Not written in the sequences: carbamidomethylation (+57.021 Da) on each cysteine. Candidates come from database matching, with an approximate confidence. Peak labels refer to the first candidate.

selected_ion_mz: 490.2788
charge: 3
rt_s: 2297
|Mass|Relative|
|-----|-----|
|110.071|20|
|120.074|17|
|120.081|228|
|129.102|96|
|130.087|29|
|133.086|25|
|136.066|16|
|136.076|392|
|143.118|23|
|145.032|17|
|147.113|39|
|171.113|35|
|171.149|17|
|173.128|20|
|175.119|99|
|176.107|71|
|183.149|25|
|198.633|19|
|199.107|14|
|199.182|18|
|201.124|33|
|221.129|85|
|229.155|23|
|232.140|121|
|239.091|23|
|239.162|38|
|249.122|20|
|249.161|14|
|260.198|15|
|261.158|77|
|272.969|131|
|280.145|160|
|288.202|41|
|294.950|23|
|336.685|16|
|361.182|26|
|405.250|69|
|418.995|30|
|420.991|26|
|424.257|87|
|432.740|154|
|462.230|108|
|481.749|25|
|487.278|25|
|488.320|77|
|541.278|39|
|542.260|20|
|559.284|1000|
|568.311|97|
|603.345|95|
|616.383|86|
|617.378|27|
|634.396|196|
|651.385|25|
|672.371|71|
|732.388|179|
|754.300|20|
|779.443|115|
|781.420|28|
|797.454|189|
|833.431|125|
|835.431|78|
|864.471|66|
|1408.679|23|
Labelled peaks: y1 +R (175.12) | y2 +G (232.14) | y3 +E (361.18) | y4 +T (462.23) | y5 +P (559.28) | y5 2+ (280.15) | y6 +L (672.37) | y6 2+ (336.69) | y7 +Y (835.43) | b4 (424.26) | b5 2+ +P (261.16) | b6 +L (634.40) | b7 +Y (797.45) | y5-H2O (541.28) | y5-NH3 (542.26) | b6-H2O (616.38) | b7-H2O (779.44) | internal TP-CO (171.11) | internal TP (199.11) | internal PPPL (405.25) | internal PPPLY (568.31) | imm. Y (136.08)
Match: KTPPPLYLPTEGR - 0.99
Modified residues: none
Calculated mass: 1467.8086 Da
Precursor mass error: +4.1 ppm
Share of listed intensity explained: 60%
Bonds covered: 9 of 12
Organism: Homo sapiens
Residues the ladder does not order: K1-P4

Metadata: The sample under study is from Homo sapiens. The method of fragmentation was HCD.